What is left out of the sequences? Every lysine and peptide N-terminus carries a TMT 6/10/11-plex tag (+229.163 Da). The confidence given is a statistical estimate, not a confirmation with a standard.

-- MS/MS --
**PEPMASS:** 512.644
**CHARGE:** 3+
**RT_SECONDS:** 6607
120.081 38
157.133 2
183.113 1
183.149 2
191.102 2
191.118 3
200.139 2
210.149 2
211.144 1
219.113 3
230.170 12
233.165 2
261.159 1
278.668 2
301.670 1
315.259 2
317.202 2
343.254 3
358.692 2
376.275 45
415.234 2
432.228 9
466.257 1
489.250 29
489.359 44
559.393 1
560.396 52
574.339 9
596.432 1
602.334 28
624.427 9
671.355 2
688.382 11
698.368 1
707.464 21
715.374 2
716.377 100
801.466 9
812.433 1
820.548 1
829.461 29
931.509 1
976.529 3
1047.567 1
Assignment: SDGLNLFALK
ID confidence: almost certain, 99%
Competing matches: none
Modifications: only the fixed ones
Elemental formula: C65[13C]8H120N14[15N]2O19
Share of listed intensity explained: 91%
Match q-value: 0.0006
From protein: Discs large 5, isoform A (Dlg5, Q9VKG8)
Position in protein: 597-606
Organism: Drosophila melanogaster
Neutral mass: 1534.910 Da
Order not fixed by the main ion series: none
Peak annotations:
376.275,y1
489.359,y2
560.396,y3
707.464,y4
820.548,y5
317.202,b1
432.228,b2
489.250,b3
602.334,b4
716.377,b5
829.461,b6
976.529,b7
1047.567,b8
698.368,b5-H2O
812.433,b6-NH3
574.339,a4
688.382,a5
801.466,a6
191.118,FA-CO internal
219.113,FA internal
233.165,LF-CO internal
261.159,LF internal
120.081,Imm-F
230.170,tag ion

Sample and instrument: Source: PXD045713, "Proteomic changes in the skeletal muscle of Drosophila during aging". Source species: Drosophila melanogaster. The sample: run type: fraction series; strain: w1118; material: thorax (skeletal muscle), male; mixed conditions: age 1 week and 8 weeks; fraction: 7. Proteolysis: trypsin. For these measurements the instrument was Orbitrap Fusion and fragmentation was done by HCD.